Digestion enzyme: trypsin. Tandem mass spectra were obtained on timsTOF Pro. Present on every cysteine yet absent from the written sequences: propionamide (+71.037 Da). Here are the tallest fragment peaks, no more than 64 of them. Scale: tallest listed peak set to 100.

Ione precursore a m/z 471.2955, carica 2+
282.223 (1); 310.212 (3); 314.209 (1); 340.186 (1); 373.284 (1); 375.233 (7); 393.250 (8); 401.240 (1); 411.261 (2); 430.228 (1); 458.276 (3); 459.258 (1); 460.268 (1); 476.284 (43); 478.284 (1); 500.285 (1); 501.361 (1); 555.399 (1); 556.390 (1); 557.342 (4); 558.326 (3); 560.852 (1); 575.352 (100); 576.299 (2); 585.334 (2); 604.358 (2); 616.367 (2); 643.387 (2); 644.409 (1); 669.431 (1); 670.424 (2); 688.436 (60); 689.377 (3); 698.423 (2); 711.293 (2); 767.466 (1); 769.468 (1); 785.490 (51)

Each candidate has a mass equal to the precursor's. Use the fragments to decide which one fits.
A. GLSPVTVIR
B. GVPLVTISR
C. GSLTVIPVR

Candidate B.

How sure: 99%
Interpreted peaks: {"y3": 375.233, "y4": 476.284, "y5": 575.352, "y6": 688.436, "y7": 785.490, "y7²⁺": 393.250, "b8": 767.466, "y4-H2O": 458.276, "y4-NH3": 459.258, "y5-H2O": 557.342, "y5-NH3": 558.326, "y6-H2O": 670.424, "internal VPL": 310.212, "internal LVT": 314.209, "internal VTIS": 401.240, "internal PLVT": 411.261}